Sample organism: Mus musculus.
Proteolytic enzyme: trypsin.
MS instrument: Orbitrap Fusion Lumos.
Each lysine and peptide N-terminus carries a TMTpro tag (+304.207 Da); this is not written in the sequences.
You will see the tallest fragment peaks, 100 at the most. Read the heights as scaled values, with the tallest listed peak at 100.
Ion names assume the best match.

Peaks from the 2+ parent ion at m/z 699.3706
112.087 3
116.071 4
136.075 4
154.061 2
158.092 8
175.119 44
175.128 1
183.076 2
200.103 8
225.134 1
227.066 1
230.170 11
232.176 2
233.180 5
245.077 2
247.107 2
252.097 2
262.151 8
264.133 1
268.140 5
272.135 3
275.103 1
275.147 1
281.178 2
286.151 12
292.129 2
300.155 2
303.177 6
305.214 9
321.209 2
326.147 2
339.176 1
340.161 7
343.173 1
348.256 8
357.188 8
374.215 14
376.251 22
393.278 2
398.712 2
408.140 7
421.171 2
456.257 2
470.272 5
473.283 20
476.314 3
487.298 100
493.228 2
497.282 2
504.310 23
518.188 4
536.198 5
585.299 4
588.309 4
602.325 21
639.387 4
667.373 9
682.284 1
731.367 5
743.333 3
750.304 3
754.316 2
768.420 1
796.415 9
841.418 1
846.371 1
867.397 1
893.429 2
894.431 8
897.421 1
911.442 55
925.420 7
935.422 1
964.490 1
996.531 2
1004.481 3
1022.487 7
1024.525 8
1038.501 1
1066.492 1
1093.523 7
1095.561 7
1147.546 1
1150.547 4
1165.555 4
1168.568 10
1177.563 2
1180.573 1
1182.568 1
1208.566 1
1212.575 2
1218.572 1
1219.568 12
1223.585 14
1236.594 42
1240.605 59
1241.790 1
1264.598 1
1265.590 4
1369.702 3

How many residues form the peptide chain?
It contains 9 residues.

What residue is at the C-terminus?
R, that is, arginine.

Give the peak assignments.
- 112.09: Imm-R-NH3
- 136.08: Imm-Y
- 158.09: y1-NH3
- 175.12: y1
- 200.10: internal AQ
- 227.07: internal ED-H2O
- 245.08: internal ED
- 264.13: internal QY-CO
- 286.15: y2-NH3
- 292.13: internal QY
- 300.16: internal DIA
- 303.18: y2
- 305.21: cleaved tag
- 348.26: a1
- 357.19: y3-NH3
- 374.22: y3
- 376.25: b1
- 408.14: internal YED
- 421.17: internal QYE
- 470.27: y4-NH3
- 476.31: a2
- 487.30: y4
- 504.31: b2
- 536.20: internal QYED
- 585.30: y5-NH3
- 602.33: y5
- 667.37: b3
- 731.37: y6
- 768.42: a4
- 796.42: b4
- 893.43: b5-H2O
- 894.43: y7
- 911.44: b5
- 996.53: a6
- 1004.48: y8-H2O
- 1022.49: y8
- 1024.53: b6
- 1095.56: b7

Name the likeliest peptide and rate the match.
AQYEDIAQR 0.99